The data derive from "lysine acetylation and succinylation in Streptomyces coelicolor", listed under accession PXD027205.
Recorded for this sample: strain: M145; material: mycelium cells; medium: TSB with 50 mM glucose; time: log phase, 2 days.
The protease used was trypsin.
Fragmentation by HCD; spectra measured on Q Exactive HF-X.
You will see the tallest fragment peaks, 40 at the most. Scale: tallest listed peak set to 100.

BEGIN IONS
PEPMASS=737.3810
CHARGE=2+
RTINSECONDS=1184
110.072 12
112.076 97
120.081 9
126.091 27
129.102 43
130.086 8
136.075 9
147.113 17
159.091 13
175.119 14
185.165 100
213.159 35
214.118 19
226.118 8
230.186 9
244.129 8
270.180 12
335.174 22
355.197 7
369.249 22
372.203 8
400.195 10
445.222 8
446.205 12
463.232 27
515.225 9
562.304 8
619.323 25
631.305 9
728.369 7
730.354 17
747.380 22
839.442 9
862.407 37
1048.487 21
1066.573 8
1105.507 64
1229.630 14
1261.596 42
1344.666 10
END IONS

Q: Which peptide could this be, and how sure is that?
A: VIK(fo)GWDQGVQGMK
Certainty: good, 90%

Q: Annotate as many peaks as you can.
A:
185.165  a2
1105.507  y10
129.102  y1-H2O
1261.596  y11
862.407  y8
213.159  b2
463.232  y4
619.323  y6
369.249  b3
747.380  y7
335.174  y3
1048.487  y9
214.118  internal-K(fo)G
730.354  y7-NH3
147.113  y1
159.091  W immonium
270.180  internal-IK(fo)
446.205  y4-NH3
400.195  internal-K(fo)GW
515.225  internal-K(fo)GWD
631.305  y11^2+
130.086  y1-NH3
562.304  y5
445.222  y4-H2O
728.369  precursor-H2O^2+

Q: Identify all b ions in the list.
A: b2 and b3.

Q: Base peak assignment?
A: m/z 185.165 corresponds to a2, i.e. the first 2 residues (VI), charge 1+, minus CO.